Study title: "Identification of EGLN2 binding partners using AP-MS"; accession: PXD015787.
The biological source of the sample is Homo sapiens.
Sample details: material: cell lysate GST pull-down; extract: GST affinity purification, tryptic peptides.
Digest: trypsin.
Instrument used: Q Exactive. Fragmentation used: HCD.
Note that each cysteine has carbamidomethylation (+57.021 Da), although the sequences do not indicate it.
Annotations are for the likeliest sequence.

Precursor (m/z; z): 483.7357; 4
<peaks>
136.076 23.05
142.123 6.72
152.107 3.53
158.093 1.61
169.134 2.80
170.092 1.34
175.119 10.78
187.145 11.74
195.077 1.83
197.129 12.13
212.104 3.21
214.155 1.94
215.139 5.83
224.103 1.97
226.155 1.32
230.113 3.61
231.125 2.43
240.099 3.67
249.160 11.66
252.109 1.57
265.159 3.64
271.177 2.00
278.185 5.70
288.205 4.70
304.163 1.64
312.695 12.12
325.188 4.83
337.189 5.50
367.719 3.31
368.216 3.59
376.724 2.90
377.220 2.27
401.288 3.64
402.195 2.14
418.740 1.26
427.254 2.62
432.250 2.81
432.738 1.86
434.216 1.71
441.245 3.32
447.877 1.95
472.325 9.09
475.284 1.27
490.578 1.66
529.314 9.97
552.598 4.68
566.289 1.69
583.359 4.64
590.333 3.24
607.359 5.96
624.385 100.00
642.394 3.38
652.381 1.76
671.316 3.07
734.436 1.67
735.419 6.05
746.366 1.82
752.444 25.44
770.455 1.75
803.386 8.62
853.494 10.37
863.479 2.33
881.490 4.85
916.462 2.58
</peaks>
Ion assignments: none
Rank 1: no peptide assigned
Neutral mass: 1930.914 Da